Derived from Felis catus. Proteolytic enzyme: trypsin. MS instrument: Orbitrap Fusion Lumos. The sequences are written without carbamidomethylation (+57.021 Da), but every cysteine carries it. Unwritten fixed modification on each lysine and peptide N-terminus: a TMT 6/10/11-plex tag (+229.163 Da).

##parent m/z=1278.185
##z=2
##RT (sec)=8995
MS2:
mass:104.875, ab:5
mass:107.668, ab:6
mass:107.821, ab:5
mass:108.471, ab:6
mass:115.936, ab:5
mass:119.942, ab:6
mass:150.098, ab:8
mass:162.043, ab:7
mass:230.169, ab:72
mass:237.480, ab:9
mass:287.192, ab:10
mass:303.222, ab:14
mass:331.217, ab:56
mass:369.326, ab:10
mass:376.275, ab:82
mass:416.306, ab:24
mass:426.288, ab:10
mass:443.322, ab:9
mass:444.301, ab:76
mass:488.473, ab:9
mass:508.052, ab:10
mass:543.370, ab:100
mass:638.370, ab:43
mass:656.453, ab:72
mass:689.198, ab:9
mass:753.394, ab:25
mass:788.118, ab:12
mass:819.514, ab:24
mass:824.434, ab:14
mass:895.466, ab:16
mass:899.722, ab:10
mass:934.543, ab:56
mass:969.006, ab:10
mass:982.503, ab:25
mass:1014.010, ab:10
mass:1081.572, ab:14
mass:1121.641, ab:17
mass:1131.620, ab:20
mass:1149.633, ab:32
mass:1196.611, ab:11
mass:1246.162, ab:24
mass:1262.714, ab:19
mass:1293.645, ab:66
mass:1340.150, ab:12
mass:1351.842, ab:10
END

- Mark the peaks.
  b3 543.370 | y1 376.275 | b2 444.301 | b4 656.453 | tag ion 230.169 | y10 1293.645 | b1 331.217 | b6 934.543 | y3 638.370 | b8 1149.633 | y7 982.503 | y4 753.394 | b5 819.514 | a2 416.306 | b8-H2O 1131.620 | b9 1262.714 | a8 1121.641 | y6 895.466 | y8 1081.572 | y5 824.434 | a1 303.222 | b2-H2O 426.288

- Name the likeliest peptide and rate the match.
    TIVLYDTNLPDVSAADFDK (0.99)